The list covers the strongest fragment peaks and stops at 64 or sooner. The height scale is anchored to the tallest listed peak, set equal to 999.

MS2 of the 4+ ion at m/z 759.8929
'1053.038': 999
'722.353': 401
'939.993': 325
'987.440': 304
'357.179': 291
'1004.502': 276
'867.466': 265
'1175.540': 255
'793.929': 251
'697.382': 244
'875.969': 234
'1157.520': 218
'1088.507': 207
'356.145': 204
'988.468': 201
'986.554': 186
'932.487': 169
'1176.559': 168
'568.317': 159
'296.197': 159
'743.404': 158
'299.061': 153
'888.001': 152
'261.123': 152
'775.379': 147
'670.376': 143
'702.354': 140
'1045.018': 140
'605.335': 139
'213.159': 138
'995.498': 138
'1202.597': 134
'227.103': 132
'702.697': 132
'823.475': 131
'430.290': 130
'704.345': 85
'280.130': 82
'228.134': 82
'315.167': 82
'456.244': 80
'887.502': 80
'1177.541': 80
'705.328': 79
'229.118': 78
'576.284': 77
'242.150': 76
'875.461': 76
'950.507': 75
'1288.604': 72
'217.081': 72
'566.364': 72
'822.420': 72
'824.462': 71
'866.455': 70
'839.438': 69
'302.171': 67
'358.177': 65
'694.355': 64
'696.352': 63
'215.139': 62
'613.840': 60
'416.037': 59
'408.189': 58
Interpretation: EK(cam)PYFPIPEEYTFIQNVPLEDRVR (prob. 15%); (cam)-EKPYFPIPEEYTFIQNVPLEDRVR (prob. 15%); E(cam)KPYFPIPEEYTFIQNVPLEDRVR (prob. 10%)
Too few site-determining ions to place the modification firmly.
Neutral mass: 3035.542 Da
Fragment ions (top candidate): b2 315.17, internal-PEE 356.15, internal-PYF 408.19, y3 430.29, a5 694.36, y17+++ 702.35, b5-H2O 704.35, b5-NH3 705.33, b5 722.35, y12++ 743.40, y13++ 793.93, y14-H2O++ 866.46, y7-NH3 867.47, y14++ 875.46, b7 932.49, y15++ 939.99, y16-H2O++ 995.50, y16++ 1004.50, y17++ 1053.04

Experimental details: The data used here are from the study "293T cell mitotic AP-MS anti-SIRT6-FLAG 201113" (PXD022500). This one is from Homo sapiens. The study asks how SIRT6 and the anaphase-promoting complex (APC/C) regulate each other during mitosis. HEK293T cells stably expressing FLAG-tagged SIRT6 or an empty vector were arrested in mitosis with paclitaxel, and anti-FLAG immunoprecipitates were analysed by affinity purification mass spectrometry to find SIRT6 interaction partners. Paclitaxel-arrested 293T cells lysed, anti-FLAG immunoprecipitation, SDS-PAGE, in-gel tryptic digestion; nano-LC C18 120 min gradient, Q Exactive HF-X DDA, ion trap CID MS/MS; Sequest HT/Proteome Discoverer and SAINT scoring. Conditions of this sample: strain: HEK293T; material: cells; treatment: paclitaxel (mitotic arrest); time: mitosis; medium: DMEM with 10% fetal bovine serum; extract: anti-FLAG immunoprecipitation, in-gel digest. The proteins underwent trypsin digestion. For these spectra the fragmentation method was HCD.